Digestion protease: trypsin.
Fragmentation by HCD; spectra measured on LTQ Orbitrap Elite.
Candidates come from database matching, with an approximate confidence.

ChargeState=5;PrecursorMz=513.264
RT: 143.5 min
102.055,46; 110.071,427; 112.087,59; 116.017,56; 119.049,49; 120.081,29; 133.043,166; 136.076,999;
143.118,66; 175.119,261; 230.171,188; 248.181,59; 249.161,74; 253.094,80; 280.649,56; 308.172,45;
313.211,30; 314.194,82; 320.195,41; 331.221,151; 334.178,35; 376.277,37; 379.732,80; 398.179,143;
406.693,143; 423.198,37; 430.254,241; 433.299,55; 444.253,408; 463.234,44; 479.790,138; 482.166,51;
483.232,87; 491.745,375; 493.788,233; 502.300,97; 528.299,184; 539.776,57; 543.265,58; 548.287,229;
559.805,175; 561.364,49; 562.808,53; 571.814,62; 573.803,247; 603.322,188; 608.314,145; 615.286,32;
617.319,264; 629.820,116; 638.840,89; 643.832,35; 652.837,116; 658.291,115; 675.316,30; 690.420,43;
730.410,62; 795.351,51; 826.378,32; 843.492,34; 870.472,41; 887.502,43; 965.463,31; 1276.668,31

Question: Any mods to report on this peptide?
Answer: Yes, it bears a TMT 6/10/11-plex tag on the N-terminus, carbamidomethylation on C4 and carbamidomethylation on C7.

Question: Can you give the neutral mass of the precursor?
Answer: The calculation (m/z − 1.00728) × 5 returns 2561.284 Da.

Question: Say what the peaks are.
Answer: 136.076 -> Y immonium, 110.071 -> H immonium, 444.253 -> b(5)++, 491.745 -> y(8)++, 617.319 -> b(8)++, 175.119 -> y(1), 573.803 -> b(7)++, 493.788 -> b(6)++, 548.287 -> y(9)++, 230.171 -> whole tag, 133.043 -> C(cam) immonium, 331.221 -> y(2), 608.314 -> b(8)-H2O++, 398.179 -> y(6)-NH3++, 406.693 -> y(6)++, 652.837 -> b(9)++, 629.820 -> y(10)++, 658.291 -> y(5)-NH3, 483.232 -> y(8)-NH3++, 314.194 -> y(2)-NH3, 253.094 -> internal HD, 379.732 -> b(4)++, 112.087 -> R-NH3 immonium, 543.265 -> y(4)-NH3, 539.776 -> y(9)-NH3++, 280.649 -> y(4)++, 795.351 -> y(6)-NH3, 482.166 -> internal HDND, 102.055 -> E immonium, 308.172 -> internal GLH, 463.234 -> y(7)++, 887.502 -> b(5), 870.472 -> b(5)-NH3, 423.198 -> internal GLHD, 334.178 -> internal YLG, 643.832 -> b(9)-H2O++, 965.463 -> y(8)-NH3, 675.316 -> y(5), 313.211 -> y(2)-H2O

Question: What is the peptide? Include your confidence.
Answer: [TMT6plex]-LRVC[Carbamidomethyl]EVC[Carbamidomethyl]SAYLGLHDNDRR (confidence 0.99)

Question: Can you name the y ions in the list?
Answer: y1, y2, y4, y5, y6, y7, y8, y9 and y10.